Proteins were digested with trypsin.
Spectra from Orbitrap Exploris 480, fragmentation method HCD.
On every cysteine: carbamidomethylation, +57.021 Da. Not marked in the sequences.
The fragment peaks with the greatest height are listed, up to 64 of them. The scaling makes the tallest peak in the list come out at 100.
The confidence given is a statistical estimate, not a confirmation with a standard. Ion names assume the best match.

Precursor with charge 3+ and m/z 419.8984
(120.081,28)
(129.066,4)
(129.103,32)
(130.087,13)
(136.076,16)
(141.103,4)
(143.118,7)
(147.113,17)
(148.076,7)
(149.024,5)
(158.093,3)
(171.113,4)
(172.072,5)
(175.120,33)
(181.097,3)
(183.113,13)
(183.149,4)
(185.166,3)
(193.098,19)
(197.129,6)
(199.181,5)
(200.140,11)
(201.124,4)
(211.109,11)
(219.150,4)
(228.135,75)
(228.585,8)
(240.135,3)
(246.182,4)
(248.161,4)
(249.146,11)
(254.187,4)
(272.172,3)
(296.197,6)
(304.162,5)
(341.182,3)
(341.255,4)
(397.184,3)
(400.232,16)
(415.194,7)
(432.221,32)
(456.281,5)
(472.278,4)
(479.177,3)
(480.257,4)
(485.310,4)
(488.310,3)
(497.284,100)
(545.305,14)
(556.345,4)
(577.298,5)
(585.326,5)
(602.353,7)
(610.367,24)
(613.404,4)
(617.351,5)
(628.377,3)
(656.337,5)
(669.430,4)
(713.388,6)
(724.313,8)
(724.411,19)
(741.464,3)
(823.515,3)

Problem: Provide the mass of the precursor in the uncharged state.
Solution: The neutral mass is 1256.673 Da, from (m/z − 1.00728) × 3.

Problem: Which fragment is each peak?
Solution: 158.09 (y1-NH3) | 175.12 (y1) | 304.16 (y2) | 341.26 (b3) | 415.19 (y3-NH3) | 432.22 (y3) | 456.28 (b4) | 545.31 (y4) | 585.33 (b5) | 656.34 (y5-NH3) | 713.39 (b6)

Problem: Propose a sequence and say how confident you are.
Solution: KVLDEQIQER, 0.99

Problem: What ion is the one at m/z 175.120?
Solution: mz=175.120; ion=y1; description=the last residue (R), charge 1+

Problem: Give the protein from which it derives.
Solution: Centrosomal protein of 57 kDa (CEP57, Q86XR8), residues 106 to 115.

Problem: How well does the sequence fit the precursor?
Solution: Referenced to the computed m/z of 419.8981, the error is +0.7 ppm.

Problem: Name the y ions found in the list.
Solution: y1, y2, y3 and y4.